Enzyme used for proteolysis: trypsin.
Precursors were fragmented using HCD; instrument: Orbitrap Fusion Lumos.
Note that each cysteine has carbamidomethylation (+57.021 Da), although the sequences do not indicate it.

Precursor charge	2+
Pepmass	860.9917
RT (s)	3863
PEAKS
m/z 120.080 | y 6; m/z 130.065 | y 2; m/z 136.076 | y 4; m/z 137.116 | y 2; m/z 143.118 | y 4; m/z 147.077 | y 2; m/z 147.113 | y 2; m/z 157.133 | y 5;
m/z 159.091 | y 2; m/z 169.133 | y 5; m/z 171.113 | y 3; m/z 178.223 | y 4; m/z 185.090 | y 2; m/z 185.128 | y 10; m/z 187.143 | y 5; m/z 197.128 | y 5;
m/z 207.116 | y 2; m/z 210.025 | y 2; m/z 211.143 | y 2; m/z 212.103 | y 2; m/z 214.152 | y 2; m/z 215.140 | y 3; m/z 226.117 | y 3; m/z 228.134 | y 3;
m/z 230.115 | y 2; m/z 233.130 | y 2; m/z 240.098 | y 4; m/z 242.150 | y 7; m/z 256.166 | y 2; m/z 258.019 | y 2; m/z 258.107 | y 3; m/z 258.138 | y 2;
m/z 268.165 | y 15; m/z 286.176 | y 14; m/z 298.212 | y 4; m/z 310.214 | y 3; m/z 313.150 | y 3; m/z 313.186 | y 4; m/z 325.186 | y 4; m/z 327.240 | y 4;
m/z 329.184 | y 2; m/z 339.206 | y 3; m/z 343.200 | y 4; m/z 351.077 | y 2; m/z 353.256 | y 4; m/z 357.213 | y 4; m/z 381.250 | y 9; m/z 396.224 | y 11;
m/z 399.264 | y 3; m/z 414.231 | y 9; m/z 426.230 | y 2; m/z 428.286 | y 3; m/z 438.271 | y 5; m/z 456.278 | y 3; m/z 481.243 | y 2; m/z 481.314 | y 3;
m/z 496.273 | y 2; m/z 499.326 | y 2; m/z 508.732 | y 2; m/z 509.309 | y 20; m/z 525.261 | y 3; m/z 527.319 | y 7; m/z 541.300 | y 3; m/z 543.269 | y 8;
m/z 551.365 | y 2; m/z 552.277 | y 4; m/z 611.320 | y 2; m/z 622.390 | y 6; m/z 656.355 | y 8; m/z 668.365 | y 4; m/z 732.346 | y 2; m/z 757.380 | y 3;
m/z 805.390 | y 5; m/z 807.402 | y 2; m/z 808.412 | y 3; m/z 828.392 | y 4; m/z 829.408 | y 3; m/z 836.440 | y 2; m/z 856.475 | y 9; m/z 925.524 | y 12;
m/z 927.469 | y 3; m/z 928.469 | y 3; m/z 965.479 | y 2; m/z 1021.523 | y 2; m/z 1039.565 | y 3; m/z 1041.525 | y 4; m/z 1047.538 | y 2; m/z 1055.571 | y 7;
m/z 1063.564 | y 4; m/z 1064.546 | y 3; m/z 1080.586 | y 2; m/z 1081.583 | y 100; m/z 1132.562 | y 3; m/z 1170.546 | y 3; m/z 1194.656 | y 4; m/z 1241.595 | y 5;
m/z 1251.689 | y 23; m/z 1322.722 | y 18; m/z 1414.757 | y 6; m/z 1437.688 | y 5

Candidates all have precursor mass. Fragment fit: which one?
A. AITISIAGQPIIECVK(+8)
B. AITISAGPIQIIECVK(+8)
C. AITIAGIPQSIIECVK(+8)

Candidate C, AITIAGIPQSIIECVK(+8).

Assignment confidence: confident, 99%
Ion assignments: [(414.231, "y3"), (543.269, "y4"), (656.355, "y5"), (856.475, "y7"), (1081.583, "y9"), (541.300, "y9^2"), (1194.656, "y10"), (1251.689, "y11"), (1322.722, "y12"), (185.128, "b2"), (286.176, "b3"), (399.264, "b4"), (527.319, "b6"), (137.116, "y1-H2O"), (525.261, "y4-H2O"), (1063.564, "y9-H2O"), (1064.546, "y9-NH3"), (268.165, "b3-H2O"), (381.250, "b4-H2O"), (509.309, "b6-H2O"), (622.390, "b7-H2O"), (157.133, "a2"), (499.326, "a6"), (143.118, "internal GI-CO"), (171.113, "internal GI"), (187.143, "internal IT-CO"), (197.128, "internal IT-H2O"), (211.143, "internal IP"), (215.140, "internal IT"), (226.117, "internal PQ"), (242.150, "internal IAG"), (313.150, "internal PQS"), (329.184, "internal QSI"), (339.206, "internal IPQ"), (343.200, "internal TIAG"), (396.224, "internal GIPQ"), (668.365, "internal PQSIIE")]